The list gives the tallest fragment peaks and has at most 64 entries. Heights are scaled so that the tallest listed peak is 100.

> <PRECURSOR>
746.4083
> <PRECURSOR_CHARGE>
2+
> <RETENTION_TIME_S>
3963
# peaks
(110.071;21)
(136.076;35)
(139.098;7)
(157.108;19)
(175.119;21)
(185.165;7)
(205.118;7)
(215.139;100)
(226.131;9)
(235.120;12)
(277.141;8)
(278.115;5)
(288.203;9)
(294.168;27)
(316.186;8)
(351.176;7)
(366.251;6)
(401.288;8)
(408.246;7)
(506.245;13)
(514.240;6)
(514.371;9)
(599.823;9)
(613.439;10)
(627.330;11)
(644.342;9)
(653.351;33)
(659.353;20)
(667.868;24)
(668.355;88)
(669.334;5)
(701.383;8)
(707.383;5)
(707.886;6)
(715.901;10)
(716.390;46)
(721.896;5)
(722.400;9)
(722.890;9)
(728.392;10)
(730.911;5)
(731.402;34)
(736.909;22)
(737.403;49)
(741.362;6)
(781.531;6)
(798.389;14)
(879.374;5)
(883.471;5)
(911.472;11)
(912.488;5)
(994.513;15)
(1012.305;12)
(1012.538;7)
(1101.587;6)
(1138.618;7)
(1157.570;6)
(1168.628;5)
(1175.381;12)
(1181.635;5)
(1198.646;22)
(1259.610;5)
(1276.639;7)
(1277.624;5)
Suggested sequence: RHPDYSVVLLLR with an aluminium ion in place of three protons (+23.958 Da); the site is not settled
Probability correct: 90%
Precursor neutral mass: 1490.802 Da
What each peak is: 110.071 immonium H, 136.076 immonium Y, 157.108 y1-18, 175.119 y1, 277.141 b2-17, 288.203 y2, 294.168 b2, 401.288 y3, 514.371 y4, 599.823 y10^2+, 613.439 y5, 659.353 b11^2+, 668.355 y11^2+, 737.403 precursor-18^2+, 781.531 y7-18, 879.374 b7, 1101.587 y9, 1198.646 y10

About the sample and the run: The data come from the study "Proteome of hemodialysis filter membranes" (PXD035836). Species of origin: Homo sapiens. Experimental condition: material: hemodialysis membrane eluate; clinical group: end stage renal disease; treatment: hemodialysis; extract: chaotropic buffer elution; time: day 5; method: Orbitrap Exploris 480 with FAIMS. Protein digestion was performed with trypsin. Ions fragmented via HCD.